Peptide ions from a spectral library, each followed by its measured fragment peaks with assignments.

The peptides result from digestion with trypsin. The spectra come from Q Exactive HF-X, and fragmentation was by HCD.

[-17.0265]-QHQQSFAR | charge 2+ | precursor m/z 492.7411
754.394|100%
115.088|87%
143.083|81%
249.101|65% (b2)
377.701|43%
736.383|37% (y6)
136.077|36%
221.106|33% (a2)
608.325|27% (y5)
175.121|26% (y1)
129.104|26%
480.266|22% (y4)
377.161|22% (b3)
484.225|20% (p-NH3++)
520.279|19%
110.073|19% (imm H)
401.220|17%
267.112|16%
719.357|15% (y6-NH3)
657.342|14%
147.115|13%
216.101|13%
186.089|13%
867.477|13%
750.351|13%
600.352|13%
583.803|13%
370.177|12%
299.141|12%
619.313|12%
207.114|11%
535.292|11%
479.727|11%
434.245|10%
239.154|10%
968.521|10%
483.797|9%
628.331|9%
169.099|9%
592.813|8%
214.122|8%
538.280|8%
592.312|8%
728.417|8%
329.176|8%
298.181|8%
235.120|8%
101.073|7% (imm Q)
130.088|7%
714.376|7%
185.095|7%
352.166|7%
235.148|7%
821.396|7%
187.147|7%
256.180|6%
591.299|6% (y5-NH3)
244.133|6%
969.539|6%
619.823|6%
287.139|6%
667.325|6%
537.253|6%
393.230|6% (y3)
Confidence: confident

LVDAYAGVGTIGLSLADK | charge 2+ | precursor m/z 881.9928
120.083|100%
937.504|100%
186.126|91%
936.502|75%
1137.623|42%
1252.652|39%
974.565|38% (y10)
1130.656|35% (y12)
214.122|30%
1050.590|29%
1201.693|28% (y13)
246.159|26%
320.128|24%
1438.699|23%
328.192|22% (b3)
1136.620|22%
185.167|21% (a2)
159.094|21%
359.244|20%
175.121|19%
1049.586|18%
522.312|18%
703.409|18% (y7)
664.387|17%
879.481|17%
136.078|16% (imm Y)
1251.656|16%
174.057|14%
399.229|14% (b4)
169.100|14%
593.348|13%
533.301|13% (y5)
146.062|13%
213.163|13% (b2)
350.137|12%
793.450|12%
1228.558|11%
338.154|11%
141.104|11%
720.356|11%
719.856|11%
792.451|11%
1364.757|10% (y14)
271.075|10%
306.113|10%
771.380|10%
421.175|9%
1042.476|9%
1073.630|9% (y11)
147.115|9% (y1)
971.437|8%
228.137|8%
463.225|8%
129.104|8% (y1-H2O)
183.152|8%
1442.728|8%
299.212|8%
855.418|7%
969.511|7%
534.285|7%
679.334|7%
274.122|7%
917.549|7% (y9)
690.355|7% (b7)
Confidence: confident

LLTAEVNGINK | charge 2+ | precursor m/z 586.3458
756.409|100%
199.183|59% (a2)
945.512|46% (y9)
284.164|42%
378.709|32%
227.178|27% (b2)
284.200|26%
956.528|23%
171.115|20%
789.427|20%
266.153|19%
788.438|18%
215.142|18%
773.425|17% (y7)
187.147|17%
844.464|17% (y8)
313.191|15%
644.380|12% (y6)
261.159|11% (y2)
545.311|11% (y5)
374.245|11% (y3)
185.167|11%
197.131|10%
214.122|9%
129.104|8% (y1-H2O)
213.163|8%
317.195|8%
688.378|8%
302.175|8%
888.500|8%
226.122|8%
687.390|7%
145.099|7%
143.120|7%
173.094|7%
531.297|7%
204.137|7%
173.131|6%
431.268|6% (y4)
369.255|6%
1058.590|6% (y10)
239.178|6%
520.799|6% (y10-H2O++)
659.356|6%
147.115|6% (y1)
328.228|6% (b3)
887.505|6%
387.266|5%
577.341|5% (p-H2O++)
142.125|5%
175.122|5%
397.251|5%
275.175|5%
201.125|5%
869.497|5%
186.126|4%
432.220|4%
310.217|4% (b3-H2O)
302.138|4% (internal-TAE)
355.276|4%
171.151|4%
559.327|4%
370.195|3%
435.252|3%
Confidence: confident